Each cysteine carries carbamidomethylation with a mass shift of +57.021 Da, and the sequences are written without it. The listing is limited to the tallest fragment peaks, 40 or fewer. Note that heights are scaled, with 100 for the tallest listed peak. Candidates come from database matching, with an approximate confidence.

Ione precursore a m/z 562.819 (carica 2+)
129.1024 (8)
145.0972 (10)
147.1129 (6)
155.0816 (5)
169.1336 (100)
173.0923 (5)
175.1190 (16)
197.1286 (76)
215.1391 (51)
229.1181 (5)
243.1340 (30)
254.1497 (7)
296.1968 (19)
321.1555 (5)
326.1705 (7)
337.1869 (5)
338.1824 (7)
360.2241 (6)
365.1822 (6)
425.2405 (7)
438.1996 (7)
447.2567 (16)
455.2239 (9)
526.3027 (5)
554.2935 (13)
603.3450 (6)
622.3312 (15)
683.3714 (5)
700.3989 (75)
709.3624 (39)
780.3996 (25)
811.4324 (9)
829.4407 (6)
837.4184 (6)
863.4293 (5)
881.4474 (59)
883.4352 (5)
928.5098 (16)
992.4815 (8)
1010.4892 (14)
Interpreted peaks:
y1+ +K: 147.11
y3+ +NV: 360.22
y4+ +S: 447.26
y6+ +GV: 603.35
y7+ +P: 700.40
y8+ +E: 829.44
y9+ +V: 928.51
b2+ +PV: 197.13
b3+ +V: 296.20
b4+ +E: 425.24
y1-H2O+: 129.10
y7-NH3+: 683.37
y8-H2O+: 811.43
a2+: 169.13
internal PG: 155.08
internal VE: 229.12
internal PGV: 254.15
internal VEP: 326.17
internal PGVSN: 455.22
internal PGVSNV: 554.29
What it could be: {"PVVEPGVSNVK": "99%"}
PTMs: none
Observed mass: 1123.623 Da
Residues the ladder does not order: P1-V2, G6-V7, N9-V10

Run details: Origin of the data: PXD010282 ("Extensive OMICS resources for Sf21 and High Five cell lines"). The study's record names Spodoptera frugiperda and Trichoplusia ni. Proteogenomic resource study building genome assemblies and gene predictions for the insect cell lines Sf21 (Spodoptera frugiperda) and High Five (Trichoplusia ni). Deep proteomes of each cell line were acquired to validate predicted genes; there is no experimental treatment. Recorded for this sample: strain: Sf21; material: cells; extract: tryptic peptides, high pH reversed-phase prefractionated; method: MaxQuant Andromeda peak list, HCD FTMS. Protease for the digest: trypsin. Fragment m/z values are singly charged equivalents where a charge could be assigned, and as recorded otherwise.